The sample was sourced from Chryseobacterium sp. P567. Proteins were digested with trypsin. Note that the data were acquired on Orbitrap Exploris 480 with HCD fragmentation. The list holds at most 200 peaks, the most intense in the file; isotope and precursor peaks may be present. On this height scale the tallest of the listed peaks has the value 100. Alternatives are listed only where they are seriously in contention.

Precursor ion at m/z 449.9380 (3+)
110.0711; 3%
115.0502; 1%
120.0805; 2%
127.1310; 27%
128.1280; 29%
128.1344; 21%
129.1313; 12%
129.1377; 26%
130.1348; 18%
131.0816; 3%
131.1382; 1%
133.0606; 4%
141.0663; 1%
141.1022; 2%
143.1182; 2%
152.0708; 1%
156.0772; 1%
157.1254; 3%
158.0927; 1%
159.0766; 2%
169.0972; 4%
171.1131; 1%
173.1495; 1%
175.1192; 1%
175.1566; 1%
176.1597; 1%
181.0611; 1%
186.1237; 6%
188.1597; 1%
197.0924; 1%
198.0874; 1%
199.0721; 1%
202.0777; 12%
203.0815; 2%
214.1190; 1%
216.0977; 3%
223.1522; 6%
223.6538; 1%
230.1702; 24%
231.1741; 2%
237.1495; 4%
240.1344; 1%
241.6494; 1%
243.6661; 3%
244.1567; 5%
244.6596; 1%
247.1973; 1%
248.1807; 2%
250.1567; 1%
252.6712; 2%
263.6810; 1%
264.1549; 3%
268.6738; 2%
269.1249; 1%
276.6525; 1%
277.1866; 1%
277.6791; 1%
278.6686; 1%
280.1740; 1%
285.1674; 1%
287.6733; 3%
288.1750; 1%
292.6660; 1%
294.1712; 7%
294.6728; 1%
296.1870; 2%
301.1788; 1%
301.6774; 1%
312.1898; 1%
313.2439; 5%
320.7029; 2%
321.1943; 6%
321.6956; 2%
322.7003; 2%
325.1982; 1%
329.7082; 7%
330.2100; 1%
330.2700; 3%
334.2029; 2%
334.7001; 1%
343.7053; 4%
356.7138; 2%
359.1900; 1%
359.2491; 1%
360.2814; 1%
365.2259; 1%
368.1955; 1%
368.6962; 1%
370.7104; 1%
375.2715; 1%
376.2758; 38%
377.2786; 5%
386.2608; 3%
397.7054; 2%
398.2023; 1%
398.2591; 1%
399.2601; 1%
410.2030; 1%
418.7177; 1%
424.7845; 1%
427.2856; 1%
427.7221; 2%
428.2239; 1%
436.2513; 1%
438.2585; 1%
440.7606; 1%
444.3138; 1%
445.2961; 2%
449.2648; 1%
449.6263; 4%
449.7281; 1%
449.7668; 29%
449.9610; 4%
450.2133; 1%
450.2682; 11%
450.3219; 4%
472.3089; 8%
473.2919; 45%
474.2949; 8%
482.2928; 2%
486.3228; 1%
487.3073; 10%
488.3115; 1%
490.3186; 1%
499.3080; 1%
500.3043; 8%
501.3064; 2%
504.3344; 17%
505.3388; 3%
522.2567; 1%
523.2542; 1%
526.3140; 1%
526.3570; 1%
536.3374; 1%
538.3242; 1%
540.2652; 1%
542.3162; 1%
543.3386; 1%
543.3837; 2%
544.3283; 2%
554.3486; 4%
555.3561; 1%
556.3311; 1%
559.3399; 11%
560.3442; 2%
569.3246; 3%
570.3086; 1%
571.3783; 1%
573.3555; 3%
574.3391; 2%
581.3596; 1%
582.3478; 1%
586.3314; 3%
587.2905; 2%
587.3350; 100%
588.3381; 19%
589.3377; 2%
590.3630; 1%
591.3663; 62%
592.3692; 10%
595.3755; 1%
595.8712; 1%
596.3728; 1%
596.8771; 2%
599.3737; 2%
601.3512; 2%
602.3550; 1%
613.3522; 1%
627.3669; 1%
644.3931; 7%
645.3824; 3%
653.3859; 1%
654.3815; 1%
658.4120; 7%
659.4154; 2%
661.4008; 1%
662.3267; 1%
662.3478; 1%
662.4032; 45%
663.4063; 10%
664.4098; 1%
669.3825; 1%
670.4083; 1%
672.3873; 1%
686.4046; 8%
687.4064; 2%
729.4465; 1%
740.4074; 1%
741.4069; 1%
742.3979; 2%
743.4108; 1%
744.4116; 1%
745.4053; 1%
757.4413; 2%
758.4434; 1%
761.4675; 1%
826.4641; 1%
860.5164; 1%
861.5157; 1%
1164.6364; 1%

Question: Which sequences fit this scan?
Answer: DK(+229.16)NVASQK(+229.16) (confidence 99%)

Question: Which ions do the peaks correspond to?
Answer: b3 587.3350, y3 591.3663, y4 662.4032, b2 473.2919, y1 376.2758, reporter 128.1280, reporter 127.1310, reporter 129.1377, intact tag 230.1702, reporter 128.1344, b3 iso1 588.3381, reporter 130.1348, y2 504.3344, reporter 129.1313, a3 559.3399, y3 iso1 592.3692, y4 iso1 663.4063, y2-NH3 487.3073, b4 686.4046, b2 iso1 474.2949, int(K(+229.16)N) 472.3089, y4-H2O 644.3931, b3(2+) 294.1712, a4 658.4120, int(NV-CO) 186.1237, y2-NH3(2+) 244.1567, y1 iso1 377.2786, b2(2+) 237.1495, b4(2+) 343.7053, y3-NH3(2+) 287.6733, y2 iso1 505.3388, int(AS-CO) 131.0816, y4-NH3 645.3824, y3-H2O 573.3555, b3-H2O 569.3246, int(SQ) 216.0977, y3-NH3 574.3391, b4 iso1 687.4064, int(AS) 159.0766, a3 iso1 560.3442, y3(2+) 296.1870, y2(2+) 252.6712, b5 757.4413, a2 445.2961, a4 iso1 659.4154, intact tag iso1 231.1741, int(VA-CO) 143.1182, b3 iso2 589.3377, y2-NH3 iso1 488.3115, int(NV) 214.1190, int(K(+229.16)N-CO) 444.3138, a5 729.4465, y2-H2O 486.3228, b5 iso1 758.4434, reporter 131.1382, b5-NH3 740.4074, int(VA) 171.1131, y3-NH3(2+) iso1 288.1750, y4 iso2 664.4098, int(AS-H2O) 141.0663, b3(2+) iso1 294.6728, y6(2+) 438.2585, b3-NH3 570.3086, b5-NH3(2+) 370.7104, int(K(+229.16)NV) 571.3783, b4-NH3 669.3825, y5 761.4675, b4-H2O(2+) 334.7001, int(SQ-H2O) 198.0874, y2-NH3(2+) iso1 244.6596, b6-H2O 826.4641, y1-NH3 359.2491, b3-H2O(2+) 285.1674

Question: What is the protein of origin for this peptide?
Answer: Phosphoribosylformylglycinamidine synthase (EG352_06230, A0AAD0YUH5, Chryseobacterium indologenes), residues 632 to 639; it is shared, with other genes numbering 4.

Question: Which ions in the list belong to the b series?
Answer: b2, b3, b4 and b5.

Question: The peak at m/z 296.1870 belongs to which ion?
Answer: mz=296.1870; ion=y3(2+); description=the last 3 residues (SQK), charge 2+

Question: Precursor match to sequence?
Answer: Theory gives m/z 449.9381; the error is then -0.1 ppm.